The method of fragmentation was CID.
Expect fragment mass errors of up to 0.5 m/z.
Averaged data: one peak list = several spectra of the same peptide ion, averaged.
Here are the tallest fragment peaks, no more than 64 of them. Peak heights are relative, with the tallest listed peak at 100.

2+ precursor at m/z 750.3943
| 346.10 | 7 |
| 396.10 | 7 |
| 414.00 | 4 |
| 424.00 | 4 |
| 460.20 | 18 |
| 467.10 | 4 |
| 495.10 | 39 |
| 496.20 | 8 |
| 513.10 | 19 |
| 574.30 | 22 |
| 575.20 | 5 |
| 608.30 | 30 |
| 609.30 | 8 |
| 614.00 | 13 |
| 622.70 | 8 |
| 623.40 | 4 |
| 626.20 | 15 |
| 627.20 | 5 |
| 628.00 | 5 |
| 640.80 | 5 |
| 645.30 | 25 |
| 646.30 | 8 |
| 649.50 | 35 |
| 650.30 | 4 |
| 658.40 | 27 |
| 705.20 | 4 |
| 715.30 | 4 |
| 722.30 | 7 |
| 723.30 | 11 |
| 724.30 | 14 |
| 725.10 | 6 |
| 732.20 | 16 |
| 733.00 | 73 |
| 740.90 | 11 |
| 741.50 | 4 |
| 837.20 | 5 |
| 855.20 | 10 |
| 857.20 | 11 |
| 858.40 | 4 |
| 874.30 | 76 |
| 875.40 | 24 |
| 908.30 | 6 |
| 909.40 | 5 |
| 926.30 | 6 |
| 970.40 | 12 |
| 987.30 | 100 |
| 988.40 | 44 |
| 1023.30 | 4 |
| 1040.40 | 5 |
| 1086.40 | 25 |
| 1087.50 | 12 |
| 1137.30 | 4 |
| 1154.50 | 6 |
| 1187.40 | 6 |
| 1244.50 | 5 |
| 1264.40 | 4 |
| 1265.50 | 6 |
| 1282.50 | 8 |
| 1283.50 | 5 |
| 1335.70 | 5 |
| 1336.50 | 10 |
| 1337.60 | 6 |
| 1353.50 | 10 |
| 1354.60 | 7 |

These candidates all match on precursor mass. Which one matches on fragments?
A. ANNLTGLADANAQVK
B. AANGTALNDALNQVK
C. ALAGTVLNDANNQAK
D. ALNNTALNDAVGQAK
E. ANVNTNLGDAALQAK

Option: C; peptide: ALAGTVLNDANNQAK.

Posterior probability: 99%
Peak annotations:
  346.10 y3
  396.10 b5-18
  414.00 b5
  460.20 y4
  495.10 b6-18
  496.20 b6-18 M+1
  513.10 b6
  574.30 y5
  575.20 y5 M+1
  608.30 b7-18
  609.30 b7-18 M+1
  622.70 y12(2+)
  626.20 b7
  645.30 y6
  646.30 y6 M+1
  649.50 y13-18(2+)
  658.40 y13(2+)
  722.30 b8-18
  723.30 b8-17
  837.20 b9-18
  855.20 b9
  857.20 y8-17
  874.30 y8
  875.40 y8 M+1
  908.30 b10-18
  926.30 b10
  970.40 y9-17
  987.30 y9
  988.40 y9 M+1
  1023.30 b11-17
  1040.40 b11
  1086.40 y10
  1087.50 y10 M+1
  1137.30 b12-17
  1154.50 b12
  1187.40 y11
  1244.50 y12
  1264.40 b13-18
  1265.50 b13-17
  1282.50 b13
  1283.50 b13 M+1
  1335.70 b14-18
  1336.50 b14-17
  1337.60 b14-17 M+1
  1353.50 b14
  1354.60 b14 M+1